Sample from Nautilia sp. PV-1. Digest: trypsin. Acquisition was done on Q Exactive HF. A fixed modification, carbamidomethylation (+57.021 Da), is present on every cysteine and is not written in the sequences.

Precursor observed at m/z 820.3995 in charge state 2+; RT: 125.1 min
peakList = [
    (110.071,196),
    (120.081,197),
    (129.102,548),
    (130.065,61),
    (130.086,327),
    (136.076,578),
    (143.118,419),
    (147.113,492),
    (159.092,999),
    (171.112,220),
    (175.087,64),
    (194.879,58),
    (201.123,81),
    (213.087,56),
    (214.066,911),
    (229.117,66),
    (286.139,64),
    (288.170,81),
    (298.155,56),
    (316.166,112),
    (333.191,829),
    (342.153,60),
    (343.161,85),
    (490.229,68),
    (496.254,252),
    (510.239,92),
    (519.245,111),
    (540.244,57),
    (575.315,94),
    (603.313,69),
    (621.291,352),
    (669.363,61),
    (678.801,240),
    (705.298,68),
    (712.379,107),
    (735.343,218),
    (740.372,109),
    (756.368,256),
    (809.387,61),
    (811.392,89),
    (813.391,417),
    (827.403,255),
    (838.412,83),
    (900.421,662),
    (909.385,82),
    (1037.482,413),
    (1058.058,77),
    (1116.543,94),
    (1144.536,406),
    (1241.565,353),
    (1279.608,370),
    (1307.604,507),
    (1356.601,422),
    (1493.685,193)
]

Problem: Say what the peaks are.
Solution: y1 +K 147.11, y2 +W 333.19, y3 +Y 496.25, y5 +PY 756.37, y6 +G 813.39, y7 +S 900.42, y8 +H 1037.48, y8++ 519.25, y10 +GF 1241.57, y10++ 621.29, y11 +D 1356.60, y11++ 678.80, y12++ +I 735.34, b2 +GL 171.11, b6 603.31, b7 +H 740.37, b8 +S 827.40, b11 +GPY 1144.54, b12 +Y 1307.60, b13 +W 1493.69, y1-H2O 129.10, y1-NH3 130.09, y2-NH3 316.17, y8-H2O++ 510.24, b8-H2O 809.39, a2 143.12, a6 575.32, a7 712.38, a11 1116.54, a12 1279.61, precursor-H2O++ 811.39, int ID-CO 201.12, int ID 229.12, int IDG 286.14, int GFH 342.15, imm. H 110.07, imm. F 120.08, imm. Y 136.08, imm. W 159.09

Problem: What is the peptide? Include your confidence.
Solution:
* GLIDGFHSGPYYWK: 99%

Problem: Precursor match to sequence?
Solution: The theoretical m/z is 820.3988, which gives an error of +0.8 ppm.